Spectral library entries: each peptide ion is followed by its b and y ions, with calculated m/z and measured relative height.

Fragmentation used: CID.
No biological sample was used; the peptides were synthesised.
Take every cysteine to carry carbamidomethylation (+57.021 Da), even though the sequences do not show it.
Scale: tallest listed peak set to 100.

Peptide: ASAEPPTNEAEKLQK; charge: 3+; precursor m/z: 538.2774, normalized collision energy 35
mass=159.076, height=1 b2+
mass=230.114, height=1 b3+
mass=258.679, height=1 y4++
mass=275.171, height=1 y2+
mass=323.200, height=1 y5++
mass=359.156, height=11 b4+
mass=388.255, height=1 y3+
mass=423.240, height=1 y7++
mass=456.209, height=1 b5+
mass=480.261, height=1 y8++
mass=516.350, height=1 y4+
mass=530.785, height=1 y9++
mass=553.262, height=1 b6+
mass=579.312, height=2 y10++
mass=613.288, height=1 b12++
mass=627.838, height=100 y11++
mass=645.393, height=1 y5+
mass=654.309, height=1 b7+
mass=669.830, height=1 b13++
mass=692.359, height=9 y12++
mass=716.430, height=1 y6+
mass=727.878, height=48 y13++
mass=733.860, height=1 b14++
mass=771.394, height=3 y14++
mass=845.473, height=1 y7+
mass=897.395, height=1 b9+
mass=959.516, height=1 y8+
mass=1097.475, height=1 b11+
mass=1157.616, height=1 y10+
mass=1254.669, height=1 y11+

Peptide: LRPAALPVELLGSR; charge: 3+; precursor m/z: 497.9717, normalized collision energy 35
mass=160.090, height=1 y3++
mass=175.119, height=1 y1+
mass=184.126, height=1 b3++
mass=216.632, height=1 y4++
mass=255.163, height=1 b5++
mass=262.151, height=6 y2+
mass=270.192, height=1 b2+
mass=273.174, height=1 y5++
mass=311.705, height=4 b6++
mass=319.172, height=46 y3+
mass=337.695, height=1 y6++
mass=360.232, height=8 b7++
mass=367.245, height=1 b3+
mass=387.229, height=1 y7++
mass=409.766, height=6 b8++
mass=432.257, height=12 y4+
mass=435.756, height=32 y8++
mass=438.282, height=1 b4+
mass=474.287, height=15 b9++
mass=492.298, height=1 y9++
mass=509.319, height=3 b5+
mass=530.829, height=23 b10++
mass=545.341, height=7 y5+
mass=563.335, height=1 y11++
mass=587.371, height=100 b11++
mass=611.861, height=1 y12++
mass=615.882, height=15 b12++
mass=622.404, height=17 b6+
mass=659.398, height=4 b13++
mass=674.383, height=6 y6+
mass=689.912, height=1 y13++
mass=719.456, height=1 b7+
mass=773.452, height=2 y7+
mass=818.525, height=2 b8+
mass=870.504, height=3 y8+
mass=947.567, height=1 b9+
mass=983.588, height=1 y9+
mass=1060.651, height=1 b10+

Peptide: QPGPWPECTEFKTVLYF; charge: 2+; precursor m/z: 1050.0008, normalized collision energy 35
mass=329.150, height=20 y2+
mass=380.193, height=2 b4+
mass=442.234, height=32 y3+
mass=541.302, height=5 y4+
mass=566.272, height=14 b5+
mass=574.305, height=5 y9++
mass=642.350, height=8 y5+
mass=654.321, height=3 y10++
mass=663.325, height=3 b6+
mass=718.842, height=13 y11++
mass=729.330, height=4 b12++
mass=767.368, height=16 y12++
mass=770.445, height=41 y6+
mass=779.853, height=8 b13++
mass=792.367, height=10 b7+
mass=829.388, height=19 b14++
mass=860.408, height=8 y13++
mass=885.930, height=24 b15++
mass=908.934, height=7 y14++
mass=917.513, height=44 y7+
mass=952.398, height=14 b8+
mass=967.461, height=51 b16++
mass=985.971, height=39 y16++
mass=1053.446, height=5 b9+
mass=1147.603, height=21 y9+
mass=1182.488, height=24 b10+
mass=1307.634, height=22 y10+
mass=1329.557, height=58 b11+
mass=1436.677, height=3 y11+
mass=1457.652, height=10 b12+
mass=1533.729, height=100 y12+
mass=1558.699, height=4 b13+
mass=1657.768, height=4 b14+
mass=1719.809, height=1 y13+
mass=1770.852, height=1 b15+
mass=1873.883, height=12 y15+

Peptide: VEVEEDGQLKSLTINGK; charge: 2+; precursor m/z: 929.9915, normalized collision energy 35
mass=318.177, height=20 y3+
mass=328.187, height=6 b3+
mass=431.261, height=14 y4+
mass=457.229, height=6 b4+
mass=487.306, height=4 y9++
mass=532.309, height=28 y5+
mass=551.335, height=2 y10++
mass=564.283, height=2 b10++
mass=579.846, height=9 y11++
mass=586.272, height=6 b5+
mass=637.359, height=9 y12++
mass=645.393, height=20 y6+
mass=664.341, height=1 b12++
mass=701.299, height=32 b6+
mass=732.425, height=65 y7+
mass=758.320, height=7 b7+
mass=766.402, height=30 y14++
mass=771.406, height=4 b14++
mass=815.936, height=100 y15++
mass=828.428, height=2 b15++
mass=856.939, height=8 b16++
mass=860.520, height=34 y8+
mass=880.457, height=10 y16++
mass=886.379, height=27 b8+
mass=973.604, height=36 y9+
mass=999.463, height=32 b9+
mass=1101.663, height=10 y10+
mass=1127.558, height=8 b10+
mass=1158.684, height=100 y11+
mass=1214.590, height=14 b11+
mass=1273.711, height=29 y12+
mass=1327.674, height=25 b12+
mass=1402.754, height=17 y13+
mass=1428.722, height=9 b13+
mass=1531.796, height=8 y14+
mass=1541.806, height=16 b14+
mass=1630.865, height=4 y15+
mass=1655.849, height=10 b15+

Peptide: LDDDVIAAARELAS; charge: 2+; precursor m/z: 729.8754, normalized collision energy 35
mass=229.118, height=1 b2+
mass=290.171, height=1 y3+
mass=344.145, height=2 b3+
mass=359.198, height=1 y7++
mass=419.214, height=2 y4+
mass=451.259, height=1 y9++
mass=459.172, height=4 b4+
mass=520.772, height=2 b10++
mass=558.241, height=16 b5+
mass=558.306, height=16 y11++
mass=575.315, height=19 y5+
mass=585.293, height=38 b11++
mass=615.820, height=1 y12++
mass=641.836, height=63 b12++
mass=646.352, height=26 y6+
mass=671.325, height=15 b6+
mass=673.333, height=2 y13++
mass=677.354, height=100 b13++
mass=717.389, height=17 y7+
mass=742.362, height=5 b7+
mass=788.426, height=36 y8+
mass=813.399, height=15 b8+
mass=884.436, height=15 b9+
mass=901.510, height=29 y9+
mass=1000.579, height=3 y10+
mass=1040.537, height=12 b10+
mass=1115.605, height=1 y11+
mass=1169.580, height=22 b11+
mass=1230.632, height=1 y12+
mass=1282.664, height=18 b12+
mass=1345.659, height=1 y13+
mass=1353.701, height=1 b13+

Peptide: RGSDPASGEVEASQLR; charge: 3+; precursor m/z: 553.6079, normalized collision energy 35
mass=175.119, height=11 y1+
mass=214.130, height=1 b2+
mass=252.150, height=1 y4++
mass=257.124, height=1 b5++
mass=288.203, height=62 y2+
mass=292.643, height=1 b6++
mass=301.162, height=1 b3+
mass=336.159, height=2 b7++
mass=352.190, height=5 y6++
mass=364.670, height=1 b8++
mass=401.725, height=18 y7++
mass=416.189, height=36 b4+
mass=416.262, height=36 y3+
mass=429.191, height=26 b9++
mass=466.246, height=2 y8++
mass=478.725, height=77 b10++
mass=494.757, height=3 y9++
mass=503.294, height=53 y4+
mass=513.242, height=2 b5+
mass=538.273, height=4 y10++
mass=543.247, height=76 b11++
mass=574.331, height=43 y5+
mass=578.765, height=85 b12++
mass=584.279, height=8 b6+
mass=622.281, height=52 b13++
mass=622.318, height=52 y12++
mass=671.311, height=8 b7+
mass=686.310, height=100 b14++
mass=703.373, height=61 y6+
mass=728.332, height=4 b8+
mass=742.852, height=72 b15++
mass=802.442, height=14 y7+
mass=857.375, height=31 b9+
mass=931.484, height=2 y8+
mass=956.443, height=9 b10+
mass=988.506, height=1 y9+
mass=1075.538, height=1 y10+
mass=1085.486, height=2 b11+
mass=1156.523, height=1 b12+
mass=1243.555, height=1 b13+
mass=1243.628, height=1 y12+

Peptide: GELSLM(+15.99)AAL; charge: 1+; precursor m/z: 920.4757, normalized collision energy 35
mass=300.155, height=1 b3+
mass=387.187, height=1 b4+
mass=421.212, height=9 y4+
mass=500.271, height=2 b5+
mass=534.296, height=5 y5+
mass=621.328, height=2 y6+
mass=647.307, height=12 b6+
mass=718.344, height=28 b7+
mass=734.412, height=6 y7+
mass=789.381, height=100 b8+
mass=863.454, height=1 y8+

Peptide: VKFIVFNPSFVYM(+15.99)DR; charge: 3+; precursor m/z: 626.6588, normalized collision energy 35
mass=175.119, height=1 y1+
mass=188.123, height=1 b3++
mass=219.094, height=2 y3++
mass=228.171, height=6 b2+
mass=290.146, height=4 y2+
mass=294.199, height=1 b5++
mass=300.626, height=7 y4++
mass=350.160, height=10 y5++
mass=367.734, height=1 b6++
mass=375.239, height=2 b3+
mass=423.694, height=16 y6++
mass=424.755, height=5 b7++
mass=437.181, height=16 y3+
mass=467.210, height=2 y7++
mass=473.281, height=2 b8++
mass=488.323, height=20 b4+
mass=515.737, height=64 y8++
mass=516.797, height=40 b9++
mass=572.758, height=33 y9++
mass=587.392, height=21 b5+
mass=590.332, height=34 b10++
mass=600.245, height=100 y4+
mass=639.866, height=14 b11++
mass=646.292, height=18 y10++
mass=695.827, height=21 y11++
mass=699.313, height=58 y5+
mass=721.398, height=8 b12++
mass=734.460, height=27 b6+
mass=752.369, height=3 y12++
mass=794.915, height=5 b13++
mass=825.903, height=15 y13++
mass=846.381, height=52 y6+
mass=848.503, height=28 b7+
mass=852.429, height=4 b14++
mass=889.950, height=1 y14++
mass=933.413, height=6 y7+
mass=945.556, height=1 b8+
mass=1030.466, height=11 y8+
mass=1032.588, height=14 b9+
mass=1144.509, height=1 y9+
mass=1179.656, height=7 b10+
mass=1278.724, height=2 b11+
mass=1291.578, height=1 y10+
mass=1390.646, height=1 y11+

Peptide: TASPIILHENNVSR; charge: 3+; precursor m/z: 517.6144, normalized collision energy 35
mass=173.092, height=7 b2+
mass=175.119, height=1 y1+
mass=181.113, height=1 y3++
mass=238.135, height=1 y4++
mass=260.124, height=4 b3+
mass=262.151, height=1 y2+
mass=295.156, height=1 y5++
mass=357.177, height=1 b4+
mass=361.219, height=1 y3+
mass=417.248, height=1 b8++
mass=428.207, height=1 y7++
mass=470.261, height=1 b5+
mass=475.262, height=1 y4+
mass=484.749, height=2 y8++
mass=541.291, height=3 y9++
mass=583.345, height=1 b6+
mass=589.305, height=1 y5+
mass=595.812, height=1 b11++
mass=597.833, height=3 y10++
mass=645.346, height=2 b12++
mass=646.359, height=26 y11++
mass=689.875, height=100 y12++
mass=696.429, height=1 b7+
mass=718.348, height=2 y6+
mass=725.394, height=2 y13++
mass=833.488, height=2 b8+
mass=855.407, height=1 y7+
mass=962.531, height=1 b9+
mass=968.491, height=1 y8+
mass=1076.573, height=1 b10+
mass=1081.575, height=1 y9+
mass=1289.685, height=1 b12+

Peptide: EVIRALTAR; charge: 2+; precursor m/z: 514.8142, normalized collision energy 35
mass=175.119, height=37 y1+
mass=229.118, height=21 b2+
mass=230.648, height=2 y4++
mass=246.156, height=10 y2+
mass=249.655, height=1 b4++
mass=266.166, height=1 y5++
mass=285.174, height=1 b5++
mass=341.716, height=39 b6++
mass=347.204, height=31 y3+
mass=400.759, height=16 y7++
mass=427.758, height=1 b8++
mass=460.288, height=38 y4+
mass=498.303, height=19 b4+
mass=531.325, height=100 y5+
mass=569.341, height=7 b5+
mass=682.425, height=27 b6+
mass=687.426, height=1 y6+
mass=783.472, height=71 b7+
mass=800.510, height=1 y7+
mass=854.509, height=59 b8+
mass=899.578, height=1 y8+

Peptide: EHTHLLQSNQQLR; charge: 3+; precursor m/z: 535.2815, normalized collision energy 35
mass=175.119, height=15 y1+
mass=208.634, height=1 y3++
mass=253.111, height=1 b4++
mass=267.109, height=6 b2+
mass=272.664, height=6 y4++
mass=288.203, height=21 y2+
mass=309.653, height=5 b5++
mass=329.685, height=9 y5++
mass=366.195, height=31 b6++
mass=368.156, height=2 b3+
mass=373.201, height=18 y6++
mass=416.262, height=43 y3+
mass=430.225, height=35 b7++
mass=437.230, height=37 y7++
mass=473.741, height=12 b8++
mass=493.773, height=14 y8++
mass=505.215, height=11 b4+
mass=530.762, height=1 b9++
mass=544.320, height=52 y4+
mass=550.315, height=3 y9++
mass=594.791, height=18 b10++
mass=618.299, height=19 b5+
mass=658.363, height=41 y5+
mass=658.821, height=41 b11++
mass=669.368, height=25 y11++
mass=715.363, height=23 b12++
mass=731.383, height=19 b6+
mass=737.897, height=1 y12++
mass=745.395, height=100 y6+
mass=859.442, height=6 b7+
mass=873.454, height=34 y7+
mass=946.474, height=1 b8+
mass=986.538, height=2 y8+
mass=1060.517, height=1 b9+
mass=1099.622, height=1 y9+
mass=1188.576, height=1 b10+

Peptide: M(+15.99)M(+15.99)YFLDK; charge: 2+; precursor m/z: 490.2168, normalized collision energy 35
mass=147.113, height=7 y1+
mass=262.140, height=25 y2+
mass=295.078, height=14 b2+
mass=343.181, height=3 y5++
mass=375.224, height=24 y3+
mass=416.699, height=9 y6++
mass=458.141, height=100 b3+
mass=522.292, height=24 y4+
mass=605.210, height=16 b4+
mass=685.356, height=49 y5+
mass=718.294, height=11 b5+
mass=832.391, height=11 y6+
mass=833.321, height=23 b6+